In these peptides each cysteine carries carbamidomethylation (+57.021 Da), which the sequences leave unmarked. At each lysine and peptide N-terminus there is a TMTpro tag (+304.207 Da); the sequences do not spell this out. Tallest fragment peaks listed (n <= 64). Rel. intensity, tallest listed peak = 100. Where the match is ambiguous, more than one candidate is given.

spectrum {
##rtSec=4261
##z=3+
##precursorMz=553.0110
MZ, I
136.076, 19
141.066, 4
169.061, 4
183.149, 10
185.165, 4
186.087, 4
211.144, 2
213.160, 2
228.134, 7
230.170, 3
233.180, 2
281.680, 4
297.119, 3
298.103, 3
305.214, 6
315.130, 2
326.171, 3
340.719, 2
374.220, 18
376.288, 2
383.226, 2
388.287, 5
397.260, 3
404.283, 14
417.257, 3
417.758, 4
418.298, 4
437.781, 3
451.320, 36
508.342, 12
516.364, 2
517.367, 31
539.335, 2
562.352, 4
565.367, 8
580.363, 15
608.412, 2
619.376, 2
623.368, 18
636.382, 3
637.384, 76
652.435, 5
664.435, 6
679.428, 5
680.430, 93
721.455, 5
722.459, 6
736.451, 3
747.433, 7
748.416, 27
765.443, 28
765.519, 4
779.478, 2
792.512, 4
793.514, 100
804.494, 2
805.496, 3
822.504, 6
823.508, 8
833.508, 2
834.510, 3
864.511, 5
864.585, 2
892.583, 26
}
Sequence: VLYLVQGEK
Conf.: confident, 99%
Alternatives: n/a
Modified residues: only the fixed ones | Chemical formula: C65[13C]14H131N13[15N]4O20 | Theoretical neutral mass: 1656.0107 Da | Precursor error: +0.3 ppm | Protein match: Dynactin subunit 4 (Dctn4, Q8CBY8) | Residues: 10-18 | Organism: Mus musculus | Precursor neutral mass: 1656.011 Da
Peak identities:
* 136.076 = immonium Y
* 185.165 = int. LV-CO
* 186.087 = int. QG
* 213.160 = int. LV
* 228.134 = int. VQ
* 281.680 = y2-H2O²⁺
* 297.119 = int. QGE-H2O
* 305.214 = whole tag
* 315.130 = int. QGE
* 374.220 = y4-H2O²⁺
* 376.288 = a1
* 383.226 = y4²⁺
* 404.283 = b1
* 451.320 = y1
* 517.367 = b2
* 562.352 = y2-H2O
* 580.363 = y2
* 619.376 = y3-H2O
* 637.384 = y3
* 652.435 = a3
* 680.430 = b3
* 747.433 = y4-H2O
* 748.416 = y4-NH3
* 765.443 = y4
* 765.519 = a4
* 793.514 = b4
* 864.511 = y5
* 864.585 = a5
* 892.583 = b5

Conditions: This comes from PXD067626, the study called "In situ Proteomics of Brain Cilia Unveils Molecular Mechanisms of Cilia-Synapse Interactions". Species of origin: Mus musculus. Experimental condition: extract: streptavidin-enriched biotinylated proteins; fraction: fraction 9. The digesting enzyme was trypsin. Fragmented using HCD.